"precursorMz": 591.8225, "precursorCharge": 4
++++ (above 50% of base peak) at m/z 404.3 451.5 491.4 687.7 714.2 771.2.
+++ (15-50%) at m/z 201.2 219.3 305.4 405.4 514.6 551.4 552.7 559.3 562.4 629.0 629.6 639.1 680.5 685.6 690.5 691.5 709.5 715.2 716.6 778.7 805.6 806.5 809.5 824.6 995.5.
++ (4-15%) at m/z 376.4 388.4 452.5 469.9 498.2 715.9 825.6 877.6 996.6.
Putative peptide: (itraq8)-VM(ox)EEEGLK(itraq8)DEEK(itraq8)
How sure: 99%
Modifications: an iTRAQ 8-plex tag on the N-terminus, oxidation on M2, an iTRAQ 8-plex tag on K8 and an iTRAQ 8-plex tag on K12; Theoretical neutral mass: 2363.2658 Da; Mass error: -2.1 ppm; Cleavages seen: 10 of 11; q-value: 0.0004; From protein: non-specific serine/threonine protein kinase (Stk38, A0A8I6GKQ3); Residues: 185-196; Precursor neutral mass: 2363.261 Da
Ions assigned: a1 (376.4), b1 (404.3), y1 (451.5), y1+i (452.5), b5²⁺ (469.9), b6²⁺ (498.2), b2 (551.4), y9³⁺ or y2-H2O (562.4), y5²⁺ (629.0), b3 (680.5), y6²⁺ (685.6), y3-H2O (691.5), y3 (709.5), y7²⁺ (714.2), b8²⁺ (771.2), y8²⁺ (778.7), y4-H2O (806.5), b4 (809.5), y4 (824.6), y4+i (825.6), b6 (995.5), b6+i (996.6)

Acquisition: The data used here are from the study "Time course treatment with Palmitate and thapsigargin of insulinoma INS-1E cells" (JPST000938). The sample was obtained from Rattus rattus. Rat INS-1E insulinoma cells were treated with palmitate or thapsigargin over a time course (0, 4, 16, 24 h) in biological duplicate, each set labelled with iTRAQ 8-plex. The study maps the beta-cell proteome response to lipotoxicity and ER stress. Recorded for this sample: material: INS-1E insulinoma cells; strain: INS-1E. The enzyme used for digestion was trypsin. Instrument used: LTQ Orbitrap Velos. Fragmentation used: CID. Fragment tolerance: 0.5 m/z.